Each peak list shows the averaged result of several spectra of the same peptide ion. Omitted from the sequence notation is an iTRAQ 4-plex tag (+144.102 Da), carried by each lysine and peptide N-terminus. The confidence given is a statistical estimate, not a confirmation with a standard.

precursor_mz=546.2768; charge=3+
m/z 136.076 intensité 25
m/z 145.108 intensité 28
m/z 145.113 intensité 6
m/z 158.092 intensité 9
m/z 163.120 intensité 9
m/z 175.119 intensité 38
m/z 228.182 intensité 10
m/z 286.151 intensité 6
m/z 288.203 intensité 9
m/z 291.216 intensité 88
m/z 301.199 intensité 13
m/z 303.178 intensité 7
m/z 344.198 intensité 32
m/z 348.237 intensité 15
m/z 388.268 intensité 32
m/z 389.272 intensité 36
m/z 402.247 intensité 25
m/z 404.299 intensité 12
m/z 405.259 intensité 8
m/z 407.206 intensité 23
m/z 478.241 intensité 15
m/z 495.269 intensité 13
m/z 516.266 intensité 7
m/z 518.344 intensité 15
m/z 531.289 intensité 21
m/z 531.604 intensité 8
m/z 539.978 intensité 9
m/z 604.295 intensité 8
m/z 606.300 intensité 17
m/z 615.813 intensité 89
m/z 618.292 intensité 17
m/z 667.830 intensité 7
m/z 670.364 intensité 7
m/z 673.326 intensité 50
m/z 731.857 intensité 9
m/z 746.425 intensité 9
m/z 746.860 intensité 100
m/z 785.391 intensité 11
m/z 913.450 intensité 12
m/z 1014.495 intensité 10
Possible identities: {"FDAQTGADREVQR": "99%"}
Molecular formula: C65[13C]3H109N22[15N]O24 | Calculated monoisotopic mass: 1635.8087 Da | Matched intensity: 51% | Residues whose order the peaks leave open: T5-D8
Peak assignments: 615.813 (y(11) 2+) | 673.326 (y(12) 2+) | 175.119 (y(1)) | 344.198 (y(5) 2+) | 145.108 (cleaved tag) | 402.247 (y(3)) | 407.206 (b(2)) | 531.289 (y(4)) | 606.300 (b(4)) | 618.292 (b(10) 2+) | 478.241 (b(3)) | 913.450 (y(8)-NH3) | 785.391 (y(6)-NH3) | 1014.495 (y(9)-NH3) | 731.857 (b(12) 2+) | 158.092 (y(1)-NH3) | 516.266 (y(9) 2+) | 667.830 (b(11) 2+) | 303.178 (y(2)) | 670.364 (y(5)-NH3) | 286.151 (y(2)-NH3)

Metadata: Sample species: Plasmodium falciparum. MS/MS fragmentation: HCD.